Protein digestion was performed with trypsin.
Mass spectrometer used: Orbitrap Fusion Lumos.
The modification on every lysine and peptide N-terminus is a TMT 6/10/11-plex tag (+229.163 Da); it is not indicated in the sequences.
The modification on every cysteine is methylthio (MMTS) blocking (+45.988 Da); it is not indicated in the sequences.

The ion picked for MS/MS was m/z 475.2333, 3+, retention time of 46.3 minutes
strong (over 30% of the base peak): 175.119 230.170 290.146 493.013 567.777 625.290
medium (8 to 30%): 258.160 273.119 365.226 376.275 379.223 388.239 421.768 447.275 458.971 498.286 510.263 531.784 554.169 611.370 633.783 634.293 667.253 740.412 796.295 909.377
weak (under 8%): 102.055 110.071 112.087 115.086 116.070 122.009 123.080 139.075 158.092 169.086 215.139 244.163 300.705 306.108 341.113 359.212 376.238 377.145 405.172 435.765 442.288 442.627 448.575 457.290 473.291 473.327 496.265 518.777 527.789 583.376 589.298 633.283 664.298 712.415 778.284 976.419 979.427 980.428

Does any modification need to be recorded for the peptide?
Yes (deamidation on N8).

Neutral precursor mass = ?
1422.678 Da, the result of (m/z minus 1.00728) times 3.

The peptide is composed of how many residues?
Length: 9 residues.

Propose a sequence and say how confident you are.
{"ERLELCDN(+0.98)R": "almost certain, 99%"}

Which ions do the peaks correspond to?
102.055 = imm E; 112.087 = imm R-NH3; 158.092 = y1-NH3; 175.119 = y1; 230.170 = cleaved tag; 258.160 = b2++; 273.119 = y2-NH3; 290.146 = y2; 359.212 = b1; 379.223 = b4++; 405.172 = y3; 435.765 = b5++; 498.286 = b2-NH3; 510.263 = b6++; 554.169 = y4; 567.777 = b7++; 611.370 = b3-NH3; 625.290 = b8++; 667.253 = y5; 740.412 = b4-NH3; 778.284 = y6-H2O; 796.295 = y6; 909.377 = y7

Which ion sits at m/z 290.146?
m/z 290.146 is labelled y2, which refers to the last 2 residues (NR), charge 1+.

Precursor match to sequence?
Compared with the calculated m/z (475.2339), the error amounts to -1.2 ppm.

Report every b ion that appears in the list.
b1, b2, b4, b5, b6, b7 and b8.